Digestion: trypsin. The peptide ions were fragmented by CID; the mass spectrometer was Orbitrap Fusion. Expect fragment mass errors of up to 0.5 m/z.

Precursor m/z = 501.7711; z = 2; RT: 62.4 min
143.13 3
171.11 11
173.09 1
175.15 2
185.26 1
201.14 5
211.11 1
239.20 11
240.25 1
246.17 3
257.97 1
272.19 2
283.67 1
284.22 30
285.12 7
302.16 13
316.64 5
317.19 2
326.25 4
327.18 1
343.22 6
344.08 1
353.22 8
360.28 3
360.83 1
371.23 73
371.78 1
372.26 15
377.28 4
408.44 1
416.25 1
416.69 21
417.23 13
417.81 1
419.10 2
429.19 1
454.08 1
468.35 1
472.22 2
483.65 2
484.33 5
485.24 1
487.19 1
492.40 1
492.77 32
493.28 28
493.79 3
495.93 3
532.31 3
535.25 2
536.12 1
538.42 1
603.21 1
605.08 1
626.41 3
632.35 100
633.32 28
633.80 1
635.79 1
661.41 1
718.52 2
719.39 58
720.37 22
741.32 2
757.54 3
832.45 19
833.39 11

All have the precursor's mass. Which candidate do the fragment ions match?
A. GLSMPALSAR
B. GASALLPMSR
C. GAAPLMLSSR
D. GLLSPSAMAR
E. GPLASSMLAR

Best fit: D

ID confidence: secure
Ion assignments:
- a2, 143.13
- b2, 171.11
- y1, 175.15
- y2, 246.17
- b3, 284.22
- y6++, 316.64
- a4, 343.22
- b4-H2O, 353.22
- b4, 371.23
- y3, 377.28
- y8++, 416.69
- precursor-H2O++, 492.77
- b7, 626.41
- y6, 632.35
- y6 isotope, 633.32
- y7, 719.39
- y7 isotope, 720.37
- b8, 757.54
- y8, 832.45
- y8 isotope, 833.39